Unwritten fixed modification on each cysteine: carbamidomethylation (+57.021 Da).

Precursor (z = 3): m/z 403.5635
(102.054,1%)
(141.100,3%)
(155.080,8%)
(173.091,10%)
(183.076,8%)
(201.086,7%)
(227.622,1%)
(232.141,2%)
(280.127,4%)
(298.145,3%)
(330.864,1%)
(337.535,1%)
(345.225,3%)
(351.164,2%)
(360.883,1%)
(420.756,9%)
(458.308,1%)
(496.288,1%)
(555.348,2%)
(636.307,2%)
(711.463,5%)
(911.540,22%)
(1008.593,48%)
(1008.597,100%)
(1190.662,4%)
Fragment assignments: a1+ at 102.054 | a2+ at 173.091 | b2-H2O+ at 183.076 | b2+ at 201.086 | y2+ at 232.141 | b3-H2O+ at 280.127 | y3+ at 345.225 | b4-H2O+ at 351.164 | y7++ at 420.756 | y4+ at 458.308 | y9-NH3++ at 496.288 | b6-H2O+ at 636.307 | y6+ at 711.463 | y8+ at 911.540 | y9+ at 1008.597
Likeliest peptide: EAPAERPILGR
How sure: confident
Elemental formula: C52H89N17O16
Precursor error: +1.1 ppm
Explained intensity: 71%
Species: Cicer arietinum
Measured neutral mass: 1207.669 Da
Order not shown by the fragments: E1-A2, R6-P7, G10-R11

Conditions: Biological source: Cicer arietinum. For digestion, trypsin was used. Tandem mass spectra were obtained on TripleTOF 6600.